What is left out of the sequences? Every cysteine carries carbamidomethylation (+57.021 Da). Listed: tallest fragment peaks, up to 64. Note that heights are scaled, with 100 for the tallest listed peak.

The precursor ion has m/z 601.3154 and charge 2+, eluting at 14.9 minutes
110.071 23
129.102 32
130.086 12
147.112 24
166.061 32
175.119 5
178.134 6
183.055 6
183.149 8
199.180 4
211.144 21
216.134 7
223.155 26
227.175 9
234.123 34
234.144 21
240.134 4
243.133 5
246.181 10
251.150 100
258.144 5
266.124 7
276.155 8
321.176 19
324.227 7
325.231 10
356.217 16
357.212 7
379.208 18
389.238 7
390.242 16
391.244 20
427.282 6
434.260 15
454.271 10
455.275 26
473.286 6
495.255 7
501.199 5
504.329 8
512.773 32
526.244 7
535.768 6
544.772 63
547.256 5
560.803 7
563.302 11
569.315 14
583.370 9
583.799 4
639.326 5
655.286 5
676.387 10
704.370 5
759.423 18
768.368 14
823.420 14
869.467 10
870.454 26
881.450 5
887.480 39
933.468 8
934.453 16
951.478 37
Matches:
- LHQM[Oxidation]IELSSK | 99%
Monoisotopic mass: 1200.6173 Da | Share of listed intensity explained: 64% | Cleavages seen: 9 of 9 | Taxon: Homo sapiens | Precursor neutral mass: 1200.616 Da
Ions assigned:
251.150 → b2+
544.772 → y9++
887.480 → y8-CH4SO+
951.478 → y8+
129.102 → y1-H2O+
512.773 → y9-CH4SO++
223.155 → a2+
147.112 → y1+
110.071 → Imm-H
234.144 → y2+
321.176 → y3+
759.423 → y7-CH4SO+
379.208 → b3+
934.453 → y8-NH3+
356.217 → int IEL
434.260 → y4+
823.420 → y7+
569.315 → prec-CH4SO++
768.368 → b6+
130.086 → y1-NH3+
563.302 → y5+
676.387 → y6+
933.468 → y8-H2O+
526.244 → b4+
266.124 → int HQ
216.134 → y2-H2O+
535.768 → y9-H2O++
881.450 → b7+
639.326 → b5+
243.133 → int IE
704.370 → b6-CH4SO+

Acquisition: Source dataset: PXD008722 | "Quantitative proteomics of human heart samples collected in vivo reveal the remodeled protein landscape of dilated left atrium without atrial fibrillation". The sample was sourced from Homo sapiens. Sample details: material: right atrium biopsy; clinical group: mitral valve regurgitation; fraction: 9. The protease here was trypsin. MS/MS on Q Exactive, fragmentation by HCD.